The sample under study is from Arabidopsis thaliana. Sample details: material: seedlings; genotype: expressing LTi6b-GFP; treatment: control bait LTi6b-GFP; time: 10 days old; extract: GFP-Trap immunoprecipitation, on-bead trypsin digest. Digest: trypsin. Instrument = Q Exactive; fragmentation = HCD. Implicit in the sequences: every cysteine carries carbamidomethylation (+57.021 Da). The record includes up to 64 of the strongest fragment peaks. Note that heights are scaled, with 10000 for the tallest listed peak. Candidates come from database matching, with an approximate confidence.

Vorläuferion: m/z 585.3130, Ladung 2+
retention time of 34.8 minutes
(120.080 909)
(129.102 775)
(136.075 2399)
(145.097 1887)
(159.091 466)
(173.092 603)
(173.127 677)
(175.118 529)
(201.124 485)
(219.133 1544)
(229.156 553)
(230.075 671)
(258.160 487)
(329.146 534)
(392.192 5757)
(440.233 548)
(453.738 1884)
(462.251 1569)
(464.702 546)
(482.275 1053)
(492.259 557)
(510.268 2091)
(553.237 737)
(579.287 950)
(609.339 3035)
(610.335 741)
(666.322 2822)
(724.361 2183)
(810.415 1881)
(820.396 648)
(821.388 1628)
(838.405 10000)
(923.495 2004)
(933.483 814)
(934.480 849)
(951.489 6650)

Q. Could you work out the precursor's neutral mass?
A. It is 1168.611 Da, since (m/z − 1.00728) × 2 gives that value.

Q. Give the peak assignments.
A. {"219.133": "y2 +IS", "173.092": "b2 +TA", "510.268": "b5 +LSH", "609.339": "b6 +V", "724.361": "b7 +D", "838.405": "b8 +N", "951.489": "b9 +L", "201.124": "y2-18", "492.259": "b5-18", "820.396": "b8-18", "933.483": "b9-18", "145.097": "a2", "482.275": "a5", "810.415": "a8", "923.495": "a9", "230.075": "int. DN", "329.146": "int. VDN", "934.480": "b9-18+i"}

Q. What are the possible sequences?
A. TALSHVDNLIS (0.99)